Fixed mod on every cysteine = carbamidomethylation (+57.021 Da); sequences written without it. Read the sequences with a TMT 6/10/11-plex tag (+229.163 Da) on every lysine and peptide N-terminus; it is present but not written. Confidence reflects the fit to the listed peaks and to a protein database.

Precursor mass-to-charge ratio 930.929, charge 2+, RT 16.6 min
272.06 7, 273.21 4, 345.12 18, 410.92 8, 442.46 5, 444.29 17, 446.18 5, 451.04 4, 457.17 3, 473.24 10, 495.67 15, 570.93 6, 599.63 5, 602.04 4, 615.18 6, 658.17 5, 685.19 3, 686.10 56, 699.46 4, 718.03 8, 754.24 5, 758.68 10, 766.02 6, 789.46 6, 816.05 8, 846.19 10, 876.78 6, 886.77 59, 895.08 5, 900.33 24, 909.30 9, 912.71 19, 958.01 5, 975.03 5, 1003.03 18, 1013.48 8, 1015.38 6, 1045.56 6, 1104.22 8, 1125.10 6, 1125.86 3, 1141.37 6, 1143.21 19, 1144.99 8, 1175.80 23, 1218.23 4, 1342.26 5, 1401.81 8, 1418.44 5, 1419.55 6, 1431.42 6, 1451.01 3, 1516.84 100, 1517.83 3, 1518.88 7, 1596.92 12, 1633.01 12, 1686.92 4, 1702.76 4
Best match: DPEDAEEQPMEVSR
Probability correct: 0.99
Theoretical neutral mass: 1859.8410 Da | Bond coverage: 7 of 13 | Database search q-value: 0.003 | Observed mass: 1859.843 Da | Residues whose order the peaks leave open: P9-R14
Fragment assignments: b1 = 345.12; y4-NH3 = 473.24; b3 = 570.93; a4 = 658.17; b4 = 686.10; y6 = 718.03; y13++ = 758.68; y7 = 846.19; b7 = 1015.38; y9 = 1104.22; b8 = 1143.21; y12 = 1419.55; y13 = 1516.84; y13 isotope = 1517.83

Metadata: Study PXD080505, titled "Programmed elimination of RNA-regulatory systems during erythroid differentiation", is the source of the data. Organisms in this study: Homo sapiens and Mus musculus. The study asks how the CTLH (GID) ubiquitin ligase complex, directed by YPEL5, eliminates RNA-regulatory proteins during late erythropoiesis. These runs are the 12 basic reversed-phase fractions of one TMT-multiplexed proteomics experiment on sorted blood reticulocytes, apparently comparing mice deficient in UBE2H or MAEA (CTLH pathway components) with controls. Conditions of this sample: material: sorted blood reticulocytes; method: TMT multiplexed, SPS-MS3 with FAIMS; fraction: BPRP fraction 03. Proteins were proteolysed with trypsin. Fragmentation = CID. Fragments were measured at unit resolution, so match them within 0.5 m/z.